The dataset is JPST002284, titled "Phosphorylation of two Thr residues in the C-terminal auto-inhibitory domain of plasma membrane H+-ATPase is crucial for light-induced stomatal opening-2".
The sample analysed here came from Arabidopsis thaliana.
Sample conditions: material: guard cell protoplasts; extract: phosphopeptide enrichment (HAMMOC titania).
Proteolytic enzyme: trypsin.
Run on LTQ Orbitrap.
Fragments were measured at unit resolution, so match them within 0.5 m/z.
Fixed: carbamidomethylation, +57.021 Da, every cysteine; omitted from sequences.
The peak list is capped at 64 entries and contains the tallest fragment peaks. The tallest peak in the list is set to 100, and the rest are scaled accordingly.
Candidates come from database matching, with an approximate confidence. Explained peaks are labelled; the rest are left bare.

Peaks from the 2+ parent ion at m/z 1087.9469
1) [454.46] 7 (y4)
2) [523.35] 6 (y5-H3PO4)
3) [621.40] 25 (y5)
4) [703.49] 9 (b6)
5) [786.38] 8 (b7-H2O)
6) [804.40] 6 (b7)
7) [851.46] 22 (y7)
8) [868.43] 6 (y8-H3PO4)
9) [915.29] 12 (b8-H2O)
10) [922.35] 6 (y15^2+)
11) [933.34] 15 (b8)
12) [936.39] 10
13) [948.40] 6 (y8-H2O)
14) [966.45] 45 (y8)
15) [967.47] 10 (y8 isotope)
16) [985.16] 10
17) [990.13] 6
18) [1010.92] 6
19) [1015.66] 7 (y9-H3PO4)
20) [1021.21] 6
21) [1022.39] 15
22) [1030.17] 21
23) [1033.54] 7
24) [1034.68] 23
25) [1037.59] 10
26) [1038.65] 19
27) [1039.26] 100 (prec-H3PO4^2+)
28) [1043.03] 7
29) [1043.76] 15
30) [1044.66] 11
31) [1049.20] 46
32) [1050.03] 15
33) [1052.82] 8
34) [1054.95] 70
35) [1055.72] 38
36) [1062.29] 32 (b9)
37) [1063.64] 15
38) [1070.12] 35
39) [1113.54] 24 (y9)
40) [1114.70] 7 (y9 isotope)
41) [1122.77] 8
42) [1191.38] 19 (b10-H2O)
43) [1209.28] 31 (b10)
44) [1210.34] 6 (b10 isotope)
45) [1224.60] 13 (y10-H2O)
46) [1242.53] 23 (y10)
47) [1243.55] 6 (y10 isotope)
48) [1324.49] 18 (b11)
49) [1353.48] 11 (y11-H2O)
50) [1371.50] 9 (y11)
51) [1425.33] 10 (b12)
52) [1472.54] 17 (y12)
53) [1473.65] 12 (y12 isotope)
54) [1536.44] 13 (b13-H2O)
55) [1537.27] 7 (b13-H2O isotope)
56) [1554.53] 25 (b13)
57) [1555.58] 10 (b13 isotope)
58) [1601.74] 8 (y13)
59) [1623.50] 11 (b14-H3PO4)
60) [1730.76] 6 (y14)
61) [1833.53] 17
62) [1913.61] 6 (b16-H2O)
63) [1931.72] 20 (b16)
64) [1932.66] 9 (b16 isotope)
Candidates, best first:
  DSEIEETEEFDTES[Phospho]PLPK | near certain, 99%
PTMs: phosphorylation on S14; Explained intensity: 61%; Neutral mass: 2173.879 Da; Order not shown by the fragments: D1-E3, P15-L16, P17-K18